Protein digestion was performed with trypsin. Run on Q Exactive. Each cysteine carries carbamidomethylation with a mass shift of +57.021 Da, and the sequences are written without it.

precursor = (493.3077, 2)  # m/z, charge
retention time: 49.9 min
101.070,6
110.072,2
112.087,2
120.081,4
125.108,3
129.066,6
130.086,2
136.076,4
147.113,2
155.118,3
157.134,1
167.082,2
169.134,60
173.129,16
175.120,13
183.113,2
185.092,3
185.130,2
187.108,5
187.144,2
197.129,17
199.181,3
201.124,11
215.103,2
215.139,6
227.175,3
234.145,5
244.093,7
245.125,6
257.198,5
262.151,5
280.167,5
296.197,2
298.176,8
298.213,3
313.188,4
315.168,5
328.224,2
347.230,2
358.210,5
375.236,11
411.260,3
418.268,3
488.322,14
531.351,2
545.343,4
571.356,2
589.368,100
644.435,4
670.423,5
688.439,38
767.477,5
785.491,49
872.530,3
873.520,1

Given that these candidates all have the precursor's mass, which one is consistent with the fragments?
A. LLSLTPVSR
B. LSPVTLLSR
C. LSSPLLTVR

B = LSPVTLLSR.

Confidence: 99%
Identified fragments:
immonium R-NH3: 112.09
int(SP-H2O): 167.08
int(PV-CO): 169.13
a2: 173.13
y1: 175.12
b2-H2O: 183.11
int(SP): 185.09
int(TL-CO): 187.14
int(PV): 197.13
int(LL-CO): 199.18
b2: 201.12
int(TL): 215.14
int(LL): 227.18
y2-NH3: 245.13
y2: 262.15
b3-H2O: 280.17
b3: 298.18
int(TLL): 328.22
y3-NH3: 358.21
y3: 375.24
int(PVTL): 411.26
y4: 488.32
y5-H2O: 571.36
y5: 589.37
y6-H2O: 670.42
y6: 688.44
y7-H2O: 767.48
y7: 785.49
y8: 872.53